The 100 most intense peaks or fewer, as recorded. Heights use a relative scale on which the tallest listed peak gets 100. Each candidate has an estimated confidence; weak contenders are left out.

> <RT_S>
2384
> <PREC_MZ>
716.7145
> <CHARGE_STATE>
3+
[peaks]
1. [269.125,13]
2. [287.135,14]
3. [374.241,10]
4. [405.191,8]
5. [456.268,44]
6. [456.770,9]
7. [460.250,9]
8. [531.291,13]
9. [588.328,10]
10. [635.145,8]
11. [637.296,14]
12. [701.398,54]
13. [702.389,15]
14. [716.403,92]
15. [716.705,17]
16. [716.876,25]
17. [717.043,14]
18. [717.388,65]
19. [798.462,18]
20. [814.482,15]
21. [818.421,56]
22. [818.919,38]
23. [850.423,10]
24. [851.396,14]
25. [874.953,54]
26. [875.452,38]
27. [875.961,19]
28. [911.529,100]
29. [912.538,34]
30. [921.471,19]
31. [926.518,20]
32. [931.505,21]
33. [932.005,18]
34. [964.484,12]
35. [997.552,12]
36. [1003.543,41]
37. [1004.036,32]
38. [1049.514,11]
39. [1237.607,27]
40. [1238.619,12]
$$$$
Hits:
* AAGSLLSDLAQSTPLGLAGVER with a sodium ion in place of a proton (+21.982 Da) (unlocalised) - 0.90
Species: Myxococcus xanthus | Measured neutral mass: 2147.122 Da
Marked peaks: b4-H2O = 269.125; b4 = 287.135; y9^2 = 456.268; y9^2 iso1 = 456.770; y4 = 460.250; y5 = 531.291; y7 = 701.398; y8 = 814.482; y16^2 = 818.421; y16^2 iso1 = 818.919; b9 = 850.423; y17^2 = 874.953; y17^2 iso1 = 875.452; y17^2 iso2 = 875.961; y9 = 911.529; y9 iso1 = 912.538; b10 = 921.471; y18^2 = 931.505; y18^2 iso1 = 932.005; y20^2 = 1003.543; y20^2 iso1 = 1004.036; b11 = 1049.514; b13 = 1237.607; b13 iso1 = 1238.619

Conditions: Organism(s): Myxococcus xanthus DK 1622. Experimental condition: strain: DK1622 background; material: cells. Enzyme: trypsin. The spectra come from Orbitrap Exploris 480, and fragmentation was by HCD.